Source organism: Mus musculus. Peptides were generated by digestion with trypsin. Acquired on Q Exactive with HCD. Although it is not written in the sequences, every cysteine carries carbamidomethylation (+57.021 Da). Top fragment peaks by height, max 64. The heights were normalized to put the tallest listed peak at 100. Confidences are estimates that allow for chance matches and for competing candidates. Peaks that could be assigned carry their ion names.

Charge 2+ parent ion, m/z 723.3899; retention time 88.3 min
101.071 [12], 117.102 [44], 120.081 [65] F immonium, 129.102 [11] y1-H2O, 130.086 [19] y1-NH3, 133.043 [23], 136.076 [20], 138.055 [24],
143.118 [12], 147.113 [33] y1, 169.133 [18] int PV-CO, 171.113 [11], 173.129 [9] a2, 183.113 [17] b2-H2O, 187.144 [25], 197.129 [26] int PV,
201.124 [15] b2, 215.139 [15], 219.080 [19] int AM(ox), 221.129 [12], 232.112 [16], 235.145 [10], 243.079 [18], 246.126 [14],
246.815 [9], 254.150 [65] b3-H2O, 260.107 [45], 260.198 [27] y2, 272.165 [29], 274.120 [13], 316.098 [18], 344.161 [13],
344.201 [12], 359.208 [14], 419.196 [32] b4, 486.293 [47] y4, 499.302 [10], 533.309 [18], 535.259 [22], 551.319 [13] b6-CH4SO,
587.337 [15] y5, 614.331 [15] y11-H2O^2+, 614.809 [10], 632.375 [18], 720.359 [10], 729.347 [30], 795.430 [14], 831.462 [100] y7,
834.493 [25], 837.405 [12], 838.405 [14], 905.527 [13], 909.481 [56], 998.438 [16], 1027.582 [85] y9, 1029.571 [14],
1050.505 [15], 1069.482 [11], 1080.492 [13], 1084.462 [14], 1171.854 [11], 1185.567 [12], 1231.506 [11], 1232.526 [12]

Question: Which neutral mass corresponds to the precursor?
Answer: 1444.765 Da; that is (m/z − 1.00728) times 2.

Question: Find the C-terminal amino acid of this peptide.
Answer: Lysine, i.e. K.

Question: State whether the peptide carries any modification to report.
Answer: Yes: oxidation on M4.

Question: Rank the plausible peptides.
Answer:
#1 LSAM(ox)PVPFTPELK, near certain